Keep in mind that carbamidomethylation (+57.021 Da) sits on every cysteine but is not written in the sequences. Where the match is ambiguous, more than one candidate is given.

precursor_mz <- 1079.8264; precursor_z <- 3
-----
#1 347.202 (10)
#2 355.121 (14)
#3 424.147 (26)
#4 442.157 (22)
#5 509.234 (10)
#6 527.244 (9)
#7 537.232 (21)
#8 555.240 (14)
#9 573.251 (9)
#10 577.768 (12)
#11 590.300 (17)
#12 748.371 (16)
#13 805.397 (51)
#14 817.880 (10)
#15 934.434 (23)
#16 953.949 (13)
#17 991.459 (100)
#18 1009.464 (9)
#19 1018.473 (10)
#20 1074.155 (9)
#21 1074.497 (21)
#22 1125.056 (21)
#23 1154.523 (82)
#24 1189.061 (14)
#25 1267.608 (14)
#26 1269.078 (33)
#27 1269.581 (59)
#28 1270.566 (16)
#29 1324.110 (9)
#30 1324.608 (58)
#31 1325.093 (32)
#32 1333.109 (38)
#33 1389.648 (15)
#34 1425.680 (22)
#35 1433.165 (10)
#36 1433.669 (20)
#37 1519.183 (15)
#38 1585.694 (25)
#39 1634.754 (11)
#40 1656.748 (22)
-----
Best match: EAN[Deamidated]GSIQCQTLQHLACTGLYGEGGTGWATR
How sure: 95%
Calculated monoisotopic mass: 3236.4615 Da | Explained intensity: 87% | Cleavages seen: 20 of 29 | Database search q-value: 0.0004 | Species: Myxococcus xanthus
Matched peaks:
-----
#1 347.202 (10) = y3
#2 355.121 (14) = b4-H2O
#3 424.147 (26) = unknown
#4 442.157 (22) = b5-H2O
#5 509.234 (10) = unknown
#6 527.244 (9) = unknown
#7 537.232 (21) = unknown
#8 555.240 (14) = b6-H2O
#9 573.251 (9) = b6
#10 577.768 (12) = y11(2+)
#11 590.300 (17) = y5
#12 748.371 (16) = y7
#13 805.397 (51) = y8
#14 817.880 (10) = b15-H2O(2+)
#15 934.434 (23) = y9
#16 953.949 (13) = y18(2+)
#17 991.459 (100) = y10
#18 1009.464 (9) = y19-NH3(2+)
#19 1018.473 (10) = unknown
#20 1074.155 (9) = precursor-NH3(3+)
#21 1074.497 (21) = precursor-NH3(3+) isotope
#22 1125.056 (21) = y21(2+)
#23 1154.523 (82) = y11
#24 1189.061 (14) = y22(2+)
#25 1267.608 (14) = y12
#26 1269.078 (33) = y23(2+)
#27 1269.581 (59) = y23(2+) isotope
#28 1270.566 (16) = unknown
#29 1324.110 (9) = y24-H2O(2+)
#30 1324.608 (58) = y13
#31 1325.093 (32) = unknown
#32 1333.109 (38) = y24(2+)
#33 1389.648 (15) = y25(2+)
#34 1425.680 (22) = y14
#35 1433.165 (10) = y26(2+)
#36 1433.669 (20) = y26(2+) isotope
#37 1519.183 (15) = y28(2+)
#38 1585.694 (25) = y15
#39 1634.754 (11) = b15-H2O
#40 1656.748 (22) = y16
-----

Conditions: The biological source of the sample is Myxococcus xanthus DK 1622. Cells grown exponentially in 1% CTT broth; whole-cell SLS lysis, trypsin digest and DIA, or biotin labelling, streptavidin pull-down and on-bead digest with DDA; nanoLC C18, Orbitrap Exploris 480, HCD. Sample details: strain: DK1622 background; material: cells. The digestion used trypsin. Mass spectrometer Orbitrap Exploris 480, fragmentation HCD.